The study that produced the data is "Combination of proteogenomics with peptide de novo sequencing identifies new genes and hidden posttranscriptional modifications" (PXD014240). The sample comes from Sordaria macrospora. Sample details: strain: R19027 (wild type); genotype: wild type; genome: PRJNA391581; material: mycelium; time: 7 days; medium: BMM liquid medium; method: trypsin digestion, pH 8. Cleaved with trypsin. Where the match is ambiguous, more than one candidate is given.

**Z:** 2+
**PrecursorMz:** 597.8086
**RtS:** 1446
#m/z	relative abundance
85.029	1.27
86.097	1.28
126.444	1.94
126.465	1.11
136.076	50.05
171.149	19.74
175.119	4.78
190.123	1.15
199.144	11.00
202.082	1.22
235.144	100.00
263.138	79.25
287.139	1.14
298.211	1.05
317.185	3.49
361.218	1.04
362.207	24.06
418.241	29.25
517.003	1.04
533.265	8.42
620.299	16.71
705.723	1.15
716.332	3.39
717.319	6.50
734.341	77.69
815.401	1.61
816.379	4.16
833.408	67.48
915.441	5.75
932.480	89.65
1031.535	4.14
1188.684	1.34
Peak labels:
ion	m/z
imm Y	136.076
int. VV-28	171.149
y1	175.119
int. VV	199.144
int. NS	202.082
a2	235.144
b2	263.138
int. VVV	298.211
y3	361.218
b3	362.207
y4	418.241
y5	533.265
y6	620.299
y7-18	716.332
y7-17	717.319
y7	734.341
y8-18	815.401
b8-18	816.379
y8	833.408
y9	932.480
Candidate: YVVVNSDGSVR (very high)
Mods: none | Mass error: -1.2 ppm | Matched intensity: 96% | Bonds covered: 8 of 10 | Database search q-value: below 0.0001 | Source protein: Glucoamylase (SMACR_06215, A0A8S8ZMJ2)